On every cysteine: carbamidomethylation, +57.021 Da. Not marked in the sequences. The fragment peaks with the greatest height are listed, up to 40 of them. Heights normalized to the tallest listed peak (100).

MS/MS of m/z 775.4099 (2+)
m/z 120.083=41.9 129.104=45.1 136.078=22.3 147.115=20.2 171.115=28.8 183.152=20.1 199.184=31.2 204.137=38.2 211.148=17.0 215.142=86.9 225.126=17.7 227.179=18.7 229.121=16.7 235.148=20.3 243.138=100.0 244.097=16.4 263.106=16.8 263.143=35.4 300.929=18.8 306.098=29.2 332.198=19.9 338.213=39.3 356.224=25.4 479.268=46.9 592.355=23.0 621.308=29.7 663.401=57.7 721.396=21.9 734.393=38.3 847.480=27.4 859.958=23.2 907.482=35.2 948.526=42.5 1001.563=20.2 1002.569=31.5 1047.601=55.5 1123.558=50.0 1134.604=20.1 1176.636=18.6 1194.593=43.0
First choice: ELLASEWEIFQGK
P(correct): 0.99
Modifications: none
Formula: C72H108N16O22
Calculated monoisotopic mass: 1548.7824 Da
Precursor mass error: +14.7 ppm
Bonds covered: 10 of 12
Source protein: PadR family transcriptional regulator (BTBSAS_30052, A0A1D2K9E2)
Protein's organism: Brochothrix thermosphacta
Order taken from the database: E1-L2, S5-E6
Interpreted peaks:
- b2, 243.138
- a2, 215.142
- y9, 1123.558
- y4, 479.268
- y1-H2O, 129.104
- y10, 1194.593
- Imm-F, 120.083
- b3-H2O, 338.213
- y2, 204.137
- y7, 907.482
- internal LL-CO, 199.184
- b3, 356.224
- y5, 592.355
- y6, 721.396
- y1, 147.115
- y3, 332.198
- internal LL, 227.179
- b2-H2O, 225.126

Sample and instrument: Sample conditions: material: bacterial cells; medium: meat simulation medium; time: exponential growth phase. Digestion enzyme: trypsin. The mass spectrometer used was Q Exactive HF-X, with HCD as the fragmentation method.